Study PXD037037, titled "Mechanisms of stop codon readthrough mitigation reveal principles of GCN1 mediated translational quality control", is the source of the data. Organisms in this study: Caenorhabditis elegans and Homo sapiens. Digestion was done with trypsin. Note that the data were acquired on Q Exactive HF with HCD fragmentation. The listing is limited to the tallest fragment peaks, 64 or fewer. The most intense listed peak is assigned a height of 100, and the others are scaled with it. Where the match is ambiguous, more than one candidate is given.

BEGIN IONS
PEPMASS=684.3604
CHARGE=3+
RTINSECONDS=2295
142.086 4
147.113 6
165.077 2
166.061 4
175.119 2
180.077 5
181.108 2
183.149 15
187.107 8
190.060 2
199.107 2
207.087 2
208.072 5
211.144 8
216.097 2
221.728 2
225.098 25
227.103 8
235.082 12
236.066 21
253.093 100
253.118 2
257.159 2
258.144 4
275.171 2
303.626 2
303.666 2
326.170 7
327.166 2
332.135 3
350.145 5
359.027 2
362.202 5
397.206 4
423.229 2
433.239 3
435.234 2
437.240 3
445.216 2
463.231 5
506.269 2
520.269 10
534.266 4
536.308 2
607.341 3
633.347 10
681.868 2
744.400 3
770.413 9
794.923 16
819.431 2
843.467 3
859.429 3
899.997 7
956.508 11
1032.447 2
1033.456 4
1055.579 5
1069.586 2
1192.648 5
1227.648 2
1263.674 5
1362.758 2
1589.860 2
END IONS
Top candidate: DHPLPEVAHVK(+58.01)HLSASQK
Confidence in the match: 75%
Neutral mass: 2050.059 Da
Identified fragments: [(147.113, "y1+"), (183.149, "internal PL-CO"), (199.107, "internal PE-CO"), (211.144, "internal PL"), (216.097, "internal SQ"), (225.098, "a2+"), (227.103, "internal PE"), (235.082, "b2-H2O+"), (253.093, "b2+"), (257.159, "y2-H2O+"), (258.144, "y2-NH3+"), (275.171, "y2+"), (326.170, "internal PEV"), (332.135, "b3-H2O+"), (350.145, "b3+"), (362.202, "y3+"), (397.206, "internal PEVA"), (433.239, "y4+"), (435.234, "a4+"), (437.240, "internal PLPE"), (445.216, "b4-H2O+"), (463.231, "b4+"), (520.269, "y5+"), (534.266, "internal PEVAH"), (536.308, "internal PLPEV"), (607.341, "internal PLPEVA"), (633.347, "y6+"), (681.868, "y12++"), (770.413, "y7+"), (794.923, "y14++"), (859.429, "b8+"), (899.997, "y16++"), (956.508, "y8+"), (1055.579, "y9+"), (1192.648, "y10+"), (1263.674, "y11+"), (1362.758, "y12+")]